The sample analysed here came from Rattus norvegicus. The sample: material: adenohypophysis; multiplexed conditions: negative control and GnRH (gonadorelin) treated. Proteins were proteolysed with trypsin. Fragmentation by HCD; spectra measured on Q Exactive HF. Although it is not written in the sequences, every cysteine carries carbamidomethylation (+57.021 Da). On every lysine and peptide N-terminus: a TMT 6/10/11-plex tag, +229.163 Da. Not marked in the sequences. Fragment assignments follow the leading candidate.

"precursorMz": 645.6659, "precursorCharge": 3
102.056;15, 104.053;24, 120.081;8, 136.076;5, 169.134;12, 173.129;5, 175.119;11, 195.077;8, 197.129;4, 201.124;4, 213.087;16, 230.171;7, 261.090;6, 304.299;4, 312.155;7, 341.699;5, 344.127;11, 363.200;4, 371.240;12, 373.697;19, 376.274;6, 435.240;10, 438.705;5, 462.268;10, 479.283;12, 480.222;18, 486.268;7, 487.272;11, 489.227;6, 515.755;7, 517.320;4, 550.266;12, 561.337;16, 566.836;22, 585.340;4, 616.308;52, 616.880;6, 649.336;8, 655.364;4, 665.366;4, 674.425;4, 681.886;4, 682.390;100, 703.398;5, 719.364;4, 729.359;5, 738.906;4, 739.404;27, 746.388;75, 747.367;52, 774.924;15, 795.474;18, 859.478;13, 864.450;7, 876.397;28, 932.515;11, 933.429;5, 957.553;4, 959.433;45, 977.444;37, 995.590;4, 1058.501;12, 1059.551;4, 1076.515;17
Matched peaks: y1 +R at 175.119 | y3 +IM(+15.99) at 435.240 | y4 +D at 550.266 | y5 +V at 649.336 | y6 +P at 746.388 | y6++ at 373.697 | y7 +I at 859.478 | b3 +GAE at 487.272 | b4 +E at 616.308 | b6 +ME at 876.397 | b7 +T at 977.444 | b8 +V at 1076.515 | y3-CH4SO at 371.240 | y4-CH4SO at 486.268 | y5-CH4SO at 585.340 | y6-CH4SO at 682.390 | y6-NH3 at 729.359 | y6-CH4SO++ at 341.699 | y7-CH4SO at 795.474 | y9-CH4SO at 995.590 | b7-H2O at 959.433 | b8-H2O at 1058.501 | internal PV-CO at 169.134 | internal TV-CO at 173.129 | internal PV at 197.129 | internal TV at 201.124 | internal EM at 261.090 | internal PVD at 312.155 | imm E at 102.056 | imm M at 104.053 | whole tag at 230.171
Suggested sequence: GAEEMETVIPVDIM(+15.99)R
Assignment confidence: firm, 99%
Mods: oxidation on M14
Chemical formula: C79[13C]4H140N19[15N]O28S2
Intensity explained: 64%
Bond coverage: 10 of 14
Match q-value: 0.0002
Observed mass: 1933.976 Da
Another precursor seems to contribute: KTESIDVMDAVGSNIVVSTR [z=4] - y3 at 363.200 | y4 at 462.268 | y5 at 561.337 | y6 at 674.425 | y9 at 932.515